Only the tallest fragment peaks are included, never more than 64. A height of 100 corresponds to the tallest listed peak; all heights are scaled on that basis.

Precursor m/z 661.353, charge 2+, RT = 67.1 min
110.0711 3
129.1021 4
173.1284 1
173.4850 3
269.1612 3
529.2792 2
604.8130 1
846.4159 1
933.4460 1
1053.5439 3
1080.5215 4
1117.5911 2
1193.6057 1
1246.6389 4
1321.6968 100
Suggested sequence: KLFSGPYPYHI, fairly high, 90%
PTMs: none; Chemical formula: C66H92N14O15; Calculated mass: 1320.6867 Da; Share of listed intensity explained: 89%; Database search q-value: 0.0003; Organism: Homo sapiens
Peaks accounted for: 269.1612 is y2 | 529.2792 is y4 | 846.4159 is y7 | 933.4460 is y8 | 1080.5215 is y9 | 1193.6057 is y10 | 1053.5439 is b9 | 1321.6968 is precursor | 110.0711 is H immonium

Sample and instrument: Organism of origin: Homo sapiens. The samples were not digested with a protease. MS instrument: Orbitrap Fusion.